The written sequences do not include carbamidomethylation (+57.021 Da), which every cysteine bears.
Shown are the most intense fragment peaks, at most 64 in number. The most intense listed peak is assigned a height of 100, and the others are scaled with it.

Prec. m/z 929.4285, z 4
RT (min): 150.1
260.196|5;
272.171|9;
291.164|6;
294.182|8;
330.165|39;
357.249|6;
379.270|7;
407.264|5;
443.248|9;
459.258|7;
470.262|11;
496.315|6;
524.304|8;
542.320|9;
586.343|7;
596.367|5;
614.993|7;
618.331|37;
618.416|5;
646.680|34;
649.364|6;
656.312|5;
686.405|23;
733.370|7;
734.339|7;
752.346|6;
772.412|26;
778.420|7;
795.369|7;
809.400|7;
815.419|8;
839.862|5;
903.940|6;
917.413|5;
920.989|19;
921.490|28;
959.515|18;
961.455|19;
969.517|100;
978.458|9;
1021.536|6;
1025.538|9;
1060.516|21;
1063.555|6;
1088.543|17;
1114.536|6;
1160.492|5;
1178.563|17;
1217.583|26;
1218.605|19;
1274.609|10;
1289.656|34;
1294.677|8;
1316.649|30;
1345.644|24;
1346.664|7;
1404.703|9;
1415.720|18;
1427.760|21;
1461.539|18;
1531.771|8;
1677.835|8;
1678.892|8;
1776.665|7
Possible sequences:
* KPEDWDEEMDGEWEPPVIQNPEYKGEWKPR picked at isotope +1 (confidence 90%)
Modifications: none
Chemical formula: C167H237N41O54S
Intensity explained: 37%
Bond coverage: 10 of 29
Precursor neutral mass: 3713.685 Da (M+1 peak)
Residues whose order the peaks leave open: K1-W5, D6-E12, W13-E14, P16-I18, Q19-N20, P21-E22, Y23-K24, G25-E26, W27-K28, P29-R30
Peak identities:
272.171,y2
294.182,internal-PPV
407.264,internal-PPVI
586.343,y4
646.680,y16+++
649.364,internal-PPVIQN
656.312,b5
772.412,y6
920.989,y15++
921.490,y15++ M+1
969.517,y16++
1025.538,y17-NH3++
1063.555,y8
1289.656,y10
1461.539,b12
1531.771,y12
1776.665,b14

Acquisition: Sample source (organism): Homo sapiens. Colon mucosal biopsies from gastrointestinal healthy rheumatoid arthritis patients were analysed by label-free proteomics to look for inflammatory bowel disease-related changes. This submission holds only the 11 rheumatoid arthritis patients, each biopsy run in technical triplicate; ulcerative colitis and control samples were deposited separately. Conditions of this sample: material: colon mucosa biopsy; clinical group: rheumatoid arthritis, gastrointestinal healthy; method: label-free LC-MS/MS, Q Exactive Plus, positive DDA. Digest: trypsin. Precursor fragmentation: HCD.